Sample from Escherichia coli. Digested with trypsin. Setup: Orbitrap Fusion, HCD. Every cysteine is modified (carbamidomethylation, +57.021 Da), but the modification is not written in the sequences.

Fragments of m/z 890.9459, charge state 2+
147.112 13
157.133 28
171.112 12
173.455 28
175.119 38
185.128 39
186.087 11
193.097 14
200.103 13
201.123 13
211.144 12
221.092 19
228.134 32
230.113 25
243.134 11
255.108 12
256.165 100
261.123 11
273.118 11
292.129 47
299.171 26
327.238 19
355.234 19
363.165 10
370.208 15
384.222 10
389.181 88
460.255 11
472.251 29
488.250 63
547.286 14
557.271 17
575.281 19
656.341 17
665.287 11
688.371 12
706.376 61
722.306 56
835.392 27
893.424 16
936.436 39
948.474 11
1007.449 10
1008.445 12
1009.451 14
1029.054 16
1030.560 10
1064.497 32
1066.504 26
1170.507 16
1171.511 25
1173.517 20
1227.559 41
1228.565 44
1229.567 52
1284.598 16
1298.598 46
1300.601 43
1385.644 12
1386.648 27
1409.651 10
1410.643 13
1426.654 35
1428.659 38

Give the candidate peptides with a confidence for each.
AIAVQAYQTLGCAGMAR (very strong)

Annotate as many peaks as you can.
157.133,a(2)
175.119,y(1)
185.128,b(2)
256.165,b(3)
299.171,AVQ internal
327.238,a(4)
355.234,b(4)
363.165,QAY internal
370.208,AVQA internal
665.287,y(6)
722.306,y(7)
835.392,y(8)
936.436,y(9)
1064.497,y(10)
1227.559,y(11)
1228.565,y(11) isotope
1229.567,y(11) 2nd isotope
1298.598,y(12)
1426.654,y(13)

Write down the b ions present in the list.
b2, b3 and b4.

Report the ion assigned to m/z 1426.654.
Peak m/z 1426.654 -> y(13): the last 13 residues (QAYQTLGCAGMAR), charge 1+.